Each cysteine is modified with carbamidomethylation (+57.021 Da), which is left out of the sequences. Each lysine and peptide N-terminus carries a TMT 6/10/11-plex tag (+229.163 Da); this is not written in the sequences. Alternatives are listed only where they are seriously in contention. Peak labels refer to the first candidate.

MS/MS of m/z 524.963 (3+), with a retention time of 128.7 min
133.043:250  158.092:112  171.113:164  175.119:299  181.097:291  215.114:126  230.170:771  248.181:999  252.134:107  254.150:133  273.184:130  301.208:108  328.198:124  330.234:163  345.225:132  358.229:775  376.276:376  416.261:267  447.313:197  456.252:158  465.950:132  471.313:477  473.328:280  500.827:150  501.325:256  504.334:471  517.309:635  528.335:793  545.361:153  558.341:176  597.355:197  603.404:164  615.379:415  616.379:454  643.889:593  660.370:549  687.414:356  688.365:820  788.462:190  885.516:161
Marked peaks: 175.119 y1; 345.225 y3; 416.261 y4; 517.309 y5; 616.379 y6; 687.414 y7; 788.462 y8; 885.516 y9; 358.229 b1; 471.313 b2; 528.335 b3; 688.365 b4; 158.092 y1-NH3; 215.114 y2-NH3; 328.198 y3-NH3; 330.234 a1; 660.370 a4; 171.113 int(LG); 133.043 imm. C(cam); 230.170 whole tag
Potential peptides: {"QLGCPTAVTAIGR": 0.99}
Modifications: only the fixed ones
Elemental formula: C64[13C]4H118N19[15N]O20S
Cleavages seen: 11 of 12
Residues the ladder does not order: I11-G12

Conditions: organism=Homo sapiens. Sample details: material: lung tissue; clinical group: never-smoker lung adenocarcinoma without EGFR or ALK alteration; extract: tryptic peptides, high-pH reversed-phase fraction, global proteome; fraction: 1. Protease: trypsin. Spectra were acquired by HCD fragmentation; the instrument was Q Exactive.